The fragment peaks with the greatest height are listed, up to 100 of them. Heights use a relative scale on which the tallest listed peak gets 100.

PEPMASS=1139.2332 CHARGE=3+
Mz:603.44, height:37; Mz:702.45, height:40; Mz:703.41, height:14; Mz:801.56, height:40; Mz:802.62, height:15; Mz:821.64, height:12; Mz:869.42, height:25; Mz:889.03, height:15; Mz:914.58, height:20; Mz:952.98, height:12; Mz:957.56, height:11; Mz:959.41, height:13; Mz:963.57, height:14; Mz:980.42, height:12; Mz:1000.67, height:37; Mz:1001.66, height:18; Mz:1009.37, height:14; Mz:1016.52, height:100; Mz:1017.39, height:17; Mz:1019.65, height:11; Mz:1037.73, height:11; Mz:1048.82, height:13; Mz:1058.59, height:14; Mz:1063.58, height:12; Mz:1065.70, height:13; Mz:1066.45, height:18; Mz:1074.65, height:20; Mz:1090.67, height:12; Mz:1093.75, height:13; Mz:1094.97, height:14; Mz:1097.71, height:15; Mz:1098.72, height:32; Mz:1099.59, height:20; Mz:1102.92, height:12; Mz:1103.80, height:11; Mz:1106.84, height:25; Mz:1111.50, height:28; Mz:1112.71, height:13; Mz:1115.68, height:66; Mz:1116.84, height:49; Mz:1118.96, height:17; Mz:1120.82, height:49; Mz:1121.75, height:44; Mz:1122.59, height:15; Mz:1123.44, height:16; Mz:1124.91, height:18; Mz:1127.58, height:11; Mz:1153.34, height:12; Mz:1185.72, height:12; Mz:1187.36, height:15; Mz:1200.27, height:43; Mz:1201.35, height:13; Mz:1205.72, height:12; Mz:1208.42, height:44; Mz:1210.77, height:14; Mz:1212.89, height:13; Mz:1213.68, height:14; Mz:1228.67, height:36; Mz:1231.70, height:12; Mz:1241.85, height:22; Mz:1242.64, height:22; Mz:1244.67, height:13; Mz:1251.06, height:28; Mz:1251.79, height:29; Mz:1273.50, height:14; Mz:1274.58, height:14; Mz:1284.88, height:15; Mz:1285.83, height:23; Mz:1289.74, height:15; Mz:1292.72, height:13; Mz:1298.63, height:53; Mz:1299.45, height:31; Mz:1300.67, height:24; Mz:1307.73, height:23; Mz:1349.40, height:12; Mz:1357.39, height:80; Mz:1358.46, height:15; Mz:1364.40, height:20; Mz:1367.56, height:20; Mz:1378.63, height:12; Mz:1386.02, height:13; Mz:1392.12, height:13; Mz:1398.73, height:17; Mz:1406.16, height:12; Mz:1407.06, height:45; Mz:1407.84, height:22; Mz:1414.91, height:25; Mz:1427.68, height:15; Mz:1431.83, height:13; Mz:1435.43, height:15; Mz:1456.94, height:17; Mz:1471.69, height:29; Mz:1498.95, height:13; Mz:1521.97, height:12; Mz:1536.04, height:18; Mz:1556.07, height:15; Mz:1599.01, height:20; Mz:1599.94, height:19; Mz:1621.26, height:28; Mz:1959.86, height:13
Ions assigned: y5 at 603.44, y6 at 702.45, y7 at 801.56, y8 at 914.58, y10 at 1115.68, y11 at 1228.67, y13 at 1456.94, y14 at 1556.07, y17++ at 959.41, y19++ at 1065.70, y20++ at 1123.44, y22++ at 1200.27, b8 at 869.42, b9 at 1016.52, b12 at 1285.83, b14 at 1498.95, b19++ at 1037.73, b23++ at 1251.06, b24++ at 1307.73, b25++ at 1357.39, b26++ at 1407.06, b28++ at 1536.04, y10-H2O at 1097.71, y11-H2O at 1210.77, b24-H2O++ at 1298.63, y6 isotope at 703.41, y7 isotope at 802.62, b9 isotope at 1017.39, y10 isotope at 1116.84
Rank 1: LPEGIEMVM[Oxidation]PGDNVTMEVDLINSIVVEEGLR selected as M+1
Estimated probability: 85%
Mods: oxidation on M9
Matched intensity: 42%
Source protein: Elongation factor Tu (tuf1, Q18CE4)
Protein positions: 347-377
Neutral mass: 3414.678 Da (M+1 peak)

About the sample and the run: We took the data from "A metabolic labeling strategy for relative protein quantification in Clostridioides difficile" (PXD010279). This sample is of Clostridioides difficile 630 origin. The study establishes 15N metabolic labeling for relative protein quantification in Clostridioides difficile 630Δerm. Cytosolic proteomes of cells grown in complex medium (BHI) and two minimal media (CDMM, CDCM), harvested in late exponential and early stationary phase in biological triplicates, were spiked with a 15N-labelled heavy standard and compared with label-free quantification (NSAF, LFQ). Recorded for this sample: strain: 630Δerm; material: cells; extract: cytosolic protein fraction; medium: brain heart infusion (BHI) complex medium; time: late exponential phase; internal standard: 15N-labelled cells grown on 15N-CDCM. Peptides were generated by digestion with trypsin. Mass spectrometer: LTQ Orbitrap Velos. Fragmentation method: CID. MS2 resolution: low (0.5 m/z tolerance).